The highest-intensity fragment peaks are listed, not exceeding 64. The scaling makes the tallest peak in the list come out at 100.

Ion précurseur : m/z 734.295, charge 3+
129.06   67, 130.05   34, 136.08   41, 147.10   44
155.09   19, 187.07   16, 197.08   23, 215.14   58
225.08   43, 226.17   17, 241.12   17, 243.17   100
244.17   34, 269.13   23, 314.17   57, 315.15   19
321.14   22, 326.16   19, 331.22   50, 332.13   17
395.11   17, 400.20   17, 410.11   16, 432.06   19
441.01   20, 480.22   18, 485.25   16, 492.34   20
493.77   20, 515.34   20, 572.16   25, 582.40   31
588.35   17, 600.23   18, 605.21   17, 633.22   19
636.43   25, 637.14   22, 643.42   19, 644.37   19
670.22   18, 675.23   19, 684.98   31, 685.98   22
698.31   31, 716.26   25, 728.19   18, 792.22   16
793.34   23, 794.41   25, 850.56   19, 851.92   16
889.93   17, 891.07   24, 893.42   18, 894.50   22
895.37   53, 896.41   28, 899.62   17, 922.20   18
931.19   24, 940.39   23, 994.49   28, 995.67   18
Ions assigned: 147.10 is y1; 331.22 is y3; 670.22 is y6; 243.17 is b2; 314.17 is b3; 940.39 is b9; 684.98 is b13^2; 129.06 is y1-18; 400.20 is y4-98; 480.22 is y4-18; 582.40 is y11-98^2; 225.08 is b2-18; 215.14 is a2; 136.08 is imm(Y)
Possible peptides:
1) LEAVSHTSDMHCGYGDS[Phospho]PSK | confident
Formula: C87H134N25O36PS2; Intensity explained: 36%; Bonds covered: 7 of 19; Protein match: Adenylyl cyclase-associated protein 1 (Cap1, P40124); Protein's organism: Mus musculus; Residues whose order the peaks leave open: L1-E2, V4-D9, M10-G13, G15-S17, P18-S19

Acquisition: The analysed material came from Mus musculus. For these measurements the instrument was Orbitrap Fusion Lumos. Low-resolution MS/MS; allow 0.5 m/z on fragment masses.